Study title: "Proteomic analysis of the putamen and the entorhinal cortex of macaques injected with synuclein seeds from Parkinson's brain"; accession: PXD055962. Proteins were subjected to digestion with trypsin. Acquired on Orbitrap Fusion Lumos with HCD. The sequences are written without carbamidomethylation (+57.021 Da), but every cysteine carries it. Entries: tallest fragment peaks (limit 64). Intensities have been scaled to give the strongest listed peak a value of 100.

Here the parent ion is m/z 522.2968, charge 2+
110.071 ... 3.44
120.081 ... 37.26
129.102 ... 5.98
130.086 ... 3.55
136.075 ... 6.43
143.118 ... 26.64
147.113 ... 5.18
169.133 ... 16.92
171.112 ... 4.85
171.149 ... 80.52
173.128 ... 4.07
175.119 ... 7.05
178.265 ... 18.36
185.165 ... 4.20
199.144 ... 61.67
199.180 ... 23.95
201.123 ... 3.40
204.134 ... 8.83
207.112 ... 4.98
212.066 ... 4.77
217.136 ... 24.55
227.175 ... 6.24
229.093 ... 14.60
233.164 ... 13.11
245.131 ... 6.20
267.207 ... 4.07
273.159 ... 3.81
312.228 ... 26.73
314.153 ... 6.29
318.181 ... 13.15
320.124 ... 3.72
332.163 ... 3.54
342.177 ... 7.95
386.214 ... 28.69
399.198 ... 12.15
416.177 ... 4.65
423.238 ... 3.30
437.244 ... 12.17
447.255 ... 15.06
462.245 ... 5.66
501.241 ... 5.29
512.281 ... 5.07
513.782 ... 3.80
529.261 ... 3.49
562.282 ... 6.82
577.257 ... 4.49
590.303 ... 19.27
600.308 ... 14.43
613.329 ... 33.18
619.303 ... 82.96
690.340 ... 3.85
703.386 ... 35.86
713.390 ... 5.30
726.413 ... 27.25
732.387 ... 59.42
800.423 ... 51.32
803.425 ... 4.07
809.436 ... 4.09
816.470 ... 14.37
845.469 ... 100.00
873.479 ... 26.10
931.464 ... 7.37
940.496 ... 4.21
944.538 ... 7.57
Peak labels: 147.113 (y1 +K), 399.198 (y3 +HD), 512.281 (y4 +I), 613.329 (y5 +T), 726.413 (y6 +I), 873.479 (y7 +F), 437.244 (y7^2), 171.112 (b2 +GL), 318.181 (b3 +F), 129.102 (y1-H2O), 130.086 (y1-NH3), 143.118 (a2), 513.782 (precursor-NH3^2), 110.071 (imm. H), 120.081 (imm. F)
Peptide: GLFITIHDK
Confidence: very high
Modifications: none | Error: -2.0 ppm | Intensity explained: 20% | Backbone bonds with an ion: 6 of 8 | Order taken from the database: G1-L2, H7-D8